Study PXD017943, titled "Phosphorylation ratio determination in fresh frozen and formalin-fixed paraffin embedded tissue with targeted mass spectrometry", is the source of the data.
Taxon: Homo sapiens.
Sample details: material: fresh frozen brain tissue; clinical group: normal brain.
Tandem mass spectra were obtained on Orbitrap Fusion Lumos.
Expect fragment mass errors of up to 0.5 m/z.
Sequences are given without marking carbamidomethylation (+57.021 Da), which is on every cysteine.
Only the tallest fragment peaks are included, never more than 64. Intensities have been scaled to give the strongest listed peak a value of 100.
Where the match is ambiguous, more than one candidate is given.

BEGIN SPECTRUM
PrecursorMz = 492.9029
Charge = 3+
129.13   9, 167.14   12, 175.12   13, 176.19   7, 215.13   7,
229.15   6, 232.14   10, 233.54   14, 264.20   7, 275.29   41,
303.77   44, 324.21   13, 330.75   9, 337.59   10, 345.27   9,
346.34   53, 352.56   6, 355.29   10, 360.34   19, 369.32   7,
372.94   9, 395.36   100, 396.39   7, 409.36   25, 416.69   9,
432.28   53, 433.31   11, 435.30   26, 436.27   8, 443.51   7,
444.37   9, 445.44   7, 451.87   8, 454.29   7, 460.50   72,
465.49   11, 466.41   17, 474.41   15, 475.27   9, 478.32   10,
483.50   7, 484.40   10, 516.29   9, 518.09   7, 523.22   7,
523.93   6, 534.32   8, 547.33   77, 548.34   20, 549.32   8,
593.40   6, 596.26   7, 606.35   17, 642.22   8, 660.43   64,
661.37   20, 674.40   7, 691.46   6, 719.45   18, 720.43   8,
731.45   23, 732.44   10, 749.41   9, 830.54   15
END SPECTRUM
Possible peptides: {"IALLGPT(ph)ALY(ph)ER": "high"}
Modified residues: phosphorylation on T7 and phosphorylation on Y10
Formula: C61H103N15O23P2
Mass error: +2.9 ppm
Explained intensity: 33%
Cleavages seen: 4 of 11
Assignments:
b2-H2O: 167.14
y1: 175.12
y4++: 330.75
b8-H3PO4++: 360.34
b8++: 409.36
prec-H3PO4+++: 460.50
y3: 547.33
y3 iso1: 548.34
y4: 660.43
y4 iso1: 661.37
y5: 731.45
y5 iso1: 732.44